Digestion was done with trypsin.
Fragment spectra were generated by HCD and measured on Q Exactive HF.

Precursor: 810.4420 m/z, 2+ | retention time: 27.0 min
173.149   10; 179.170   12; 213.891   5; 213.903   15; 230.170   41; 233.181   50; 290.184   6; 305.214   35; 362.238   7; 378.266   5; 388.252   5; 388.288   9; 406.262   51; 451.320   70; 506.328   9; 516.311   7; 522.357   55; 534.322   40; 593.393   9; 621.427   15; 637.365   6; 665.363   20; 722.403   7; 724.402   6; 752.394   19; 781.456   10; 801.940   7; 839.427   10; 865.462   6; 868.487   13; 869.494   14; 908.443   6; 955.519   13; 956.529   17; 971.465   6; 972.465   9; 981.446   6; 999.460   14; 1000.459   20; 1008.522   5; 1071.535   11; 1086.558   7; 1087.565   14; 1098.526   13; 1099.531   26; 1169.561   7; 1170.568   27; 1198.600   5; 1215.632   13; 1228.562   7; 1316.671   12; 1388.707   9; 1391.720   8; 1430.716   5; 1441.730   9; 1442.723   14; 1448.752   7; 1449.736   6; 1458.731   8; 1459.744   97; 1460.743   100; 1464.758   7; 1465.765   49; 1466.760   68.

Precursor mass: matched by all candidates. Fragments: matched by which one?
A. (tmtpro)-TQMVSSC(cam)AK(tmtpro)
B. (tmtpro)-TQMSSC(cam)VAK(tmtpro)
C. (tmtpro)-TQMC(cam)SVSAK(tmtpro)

B, namely (tmtpro)-TQMSSC(cam)VAK(tmtpro). How many b and y ions does each candidate match? 9 for A, 15 for B and 9 for C.

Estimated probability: 0.99
Peak identities:
- y1, 451.320
- y2, 522.357
- b1, 406.262
- b2, 534.322
- whole tag, 305.214
- b3, 665.363
- b4, 752.394
- y3, 621.427
- b6, 999.460
- y5 13C, 869.494
- y5, 868.487
- b7, 1098.526
- y6, 955.519
- b5, 839.427
- y4, 781.456
- a2, 506.328
- b2-H2O, 516.311
- y7, 1086.558
- b8, 1169.561
- a4, 724.402
- b6-H2O, 981.446
- a3, 637.365
- a6, 971.465
- a1, 378.266